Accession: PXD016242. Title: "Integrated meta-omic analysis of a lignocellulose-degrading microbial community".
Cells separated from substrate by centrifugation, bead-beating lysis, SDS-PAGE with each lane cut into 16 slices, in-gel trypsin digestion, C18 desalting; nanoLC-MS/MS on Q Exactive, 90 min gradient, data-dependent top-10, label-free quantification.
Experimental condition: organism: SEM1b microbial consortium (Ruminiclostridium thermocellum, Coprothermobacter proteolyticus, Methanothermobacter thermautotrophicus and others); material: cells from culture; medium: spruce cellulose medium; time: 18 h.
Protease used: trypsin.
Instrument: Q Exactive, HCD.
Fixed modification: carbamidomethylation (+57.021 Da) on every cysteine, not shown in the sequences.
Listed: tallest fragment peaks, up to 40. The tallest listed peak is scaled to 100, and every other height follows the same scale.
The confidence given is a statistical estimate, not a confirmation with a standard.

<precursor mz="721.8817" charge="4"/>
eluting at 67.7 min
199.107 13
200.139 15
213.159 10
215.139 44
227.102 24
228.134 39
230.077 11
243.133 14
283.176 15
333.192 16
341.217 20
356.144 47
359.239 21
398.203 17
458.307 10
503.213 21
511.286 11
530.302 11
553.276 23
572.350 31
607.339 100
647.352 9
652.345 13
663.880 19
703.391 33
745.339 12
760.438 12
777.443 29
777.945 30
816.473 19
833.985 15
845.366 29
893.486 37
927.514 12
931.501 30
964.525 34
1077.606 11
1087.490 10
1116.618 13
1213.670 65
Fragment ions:
m/z 359.24: y3
m/z 458.31: y4
m/z 572.35: y5
m/z 703.39: y6
m/z 816.47: y7
m/z 931.50: y8
m/z 530.30: y9++
m/z 1116.62: y10
m/z 1213.67: y11
m/z 607.34: y11++
m/z 663.88: y12++
m/z 777.44: y14++
m/z 833.99: y15++
m/z 243.13: b2
m/z 745.34: b6
m/z 1087.49: b9
m/z 215.14: a2
m/z 199.11: int. PE-CO
m/z 200.14: int. LN-CO
m/z 213.16: int. VL
m/z 227.10: int. PE
m/z 228.13: int. LN
m/z 230.08: int. ND
m/z 283.18: int. PGK
m/z 341.22: int. ILN
m/z 356.14: int. PEE
m/z 398.20: int. PGKD
m/z 503.21: int. PEEF
m/z 511.29: int. PGKDI
m/z 777.95: y14++ isotope
Peptide: ELPEEFLNDMILNLPGKDIMNVLAR (0.99)
Modified residues: none | Molecular formula: C128H210N32O39S2 | Calculated monoisotopic mass: 2883.4874 Da | Mass error: +3.6 ppm | Cleavages seen: 15 of 24 | Protein match: Citrate synthase (Cthe_3027, A3DJU4) | Protein's organism: Acetivibrio thermocellus | Measured neutral mass: 2883.498 Da | Order not shown by the fragments: E1-L2, P3-F6, L7-D9, L12-N13, L23-R25